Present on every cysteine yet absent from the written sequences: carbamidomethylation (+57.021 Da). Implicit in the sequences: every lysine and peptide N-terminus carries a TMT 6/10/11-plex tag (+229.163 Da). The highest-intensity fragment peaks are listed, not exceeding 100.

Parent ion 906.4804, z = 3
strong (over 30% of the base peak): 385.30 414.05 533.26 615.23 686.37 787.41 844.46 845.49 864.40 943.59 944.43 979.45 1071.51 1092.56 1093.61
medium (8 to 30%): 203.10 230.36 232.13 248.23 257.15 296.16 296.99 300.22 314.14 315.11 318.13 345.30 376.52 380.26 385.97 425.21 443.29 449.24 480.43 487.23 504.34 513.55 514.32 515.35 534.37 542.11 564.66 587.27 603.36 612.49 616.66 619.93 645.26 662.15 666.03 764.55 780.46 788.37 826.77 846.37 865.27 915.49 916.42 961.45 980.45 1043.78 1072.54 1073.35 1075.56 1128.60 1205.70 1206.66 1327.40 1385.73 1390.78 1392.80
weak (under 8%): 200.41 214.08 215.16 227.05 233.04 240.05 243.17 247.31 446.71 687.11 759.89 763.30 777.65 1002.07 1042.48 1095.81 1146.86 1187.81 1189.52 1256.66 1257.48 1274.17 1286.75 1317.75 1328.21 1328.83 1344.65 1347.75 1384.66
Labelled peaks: 214.08 y2-H2O, 232.13 y2, 345.30 y3, 487.23 b3, 533.26 y5, 603.36 y11++, 615.23 b4, 645.26 y6-NH3, 686.37 b5, 763.30 y7, 787.41 b6, 788.37 b6 isotope, 844.46 b7, 845.49 b7 isotope, 864.40 y8, 865.27 y8 isotope, 915.49 a8, 943.59 b8, 944.43 b8 isotope, 961.45 y9-H2O, 979.45 y9, 980.45 y9 isotope, 1071.51 b9, 1072.54 b9 isotope, 1092.56 y10, 1093.61 y10 isotope, 1128.60 b10, 1205.70 y11, 1206.66 y11 isotope, 1256.66 b11, 1257.48 b11 isotope, 1384.66 b13, 1390.78 y13
Ranking:
1) LGSQATGVQGQAGQLLDTTESTLGR, probability 0.99
PTMs: only the fixed ones
Elemental formula: C110[13C]4H194N33[15N]O42
Calculated monoisotopic mass: 2716.4194 Da
Protein: Laminin subunit alpha-5 (Lama5, Q61001)
Species: Mus musculus
Order not fixed by the main ion series: L1-S3, T19-E20, S21-T22, G24-R25

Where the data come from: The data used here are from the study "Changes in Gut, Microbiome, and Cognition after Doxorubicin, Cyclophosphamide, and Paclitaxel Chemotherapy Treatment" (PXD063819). This sample is of Mus musculus origin. Protein digestion was performed with trypsin. These spectra were measured on Orbitrap Eclipse. Fragment masses are of low resolution, good to about 0.5 m/z.